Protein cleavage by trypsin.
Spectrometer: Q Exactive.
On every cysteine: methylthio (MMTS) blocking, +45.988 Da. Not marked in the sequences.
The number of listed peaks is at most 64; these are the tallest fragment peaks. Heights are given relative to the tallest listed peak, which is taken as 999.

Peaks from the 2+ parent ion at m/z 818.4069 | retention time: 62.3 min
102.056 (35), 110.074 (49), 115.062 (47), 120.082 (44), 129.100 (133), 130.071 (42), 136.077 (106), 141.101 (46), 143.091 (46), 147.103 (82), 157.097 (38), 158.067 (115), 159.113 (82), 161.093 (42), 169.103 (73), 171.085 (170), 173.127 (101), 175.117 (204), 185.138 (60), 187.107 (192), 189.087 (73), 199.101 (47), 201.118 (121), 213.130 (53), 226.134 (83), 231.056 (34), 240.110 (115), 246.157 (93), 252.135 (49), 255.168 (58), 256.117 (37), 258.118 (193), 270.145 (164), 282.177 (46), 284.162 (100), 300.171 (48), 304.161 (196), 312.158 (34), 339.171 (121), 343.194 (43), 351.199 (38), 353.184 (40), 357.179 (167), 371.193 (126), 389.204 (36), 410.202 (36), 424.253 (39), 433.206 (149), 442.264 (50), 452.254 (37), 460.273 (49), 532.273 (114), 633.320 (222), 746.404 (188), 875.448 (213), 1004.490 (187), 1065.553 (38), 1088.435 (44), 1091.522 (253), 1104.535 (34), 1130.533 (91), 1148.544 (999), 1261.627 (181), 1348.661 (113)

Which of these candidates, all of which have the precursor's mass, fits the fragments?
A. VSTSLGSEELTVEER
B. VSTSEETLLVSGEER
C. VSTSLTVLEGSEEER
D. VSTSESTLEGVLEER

Selected: A, VSTSLGSEELTVEER.

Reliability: firm, 99%
Marked peaks:
175.117	y1
304.161	y2
433.206	y3
532.273	y4
633.320	y5
746.404	y6
875.448	y7
1004.490	y8
1091.522	y9
1148.544	y10
1261.627	y11
1348.661	y12
187.107	b2
1104.535	b11
1130.533	y10-18
270.145	b3-18
357.179	b4-18
159.113	a2
161.093	int ST-28
189.087	int ST
389.204	int STSL
102.056	immonium E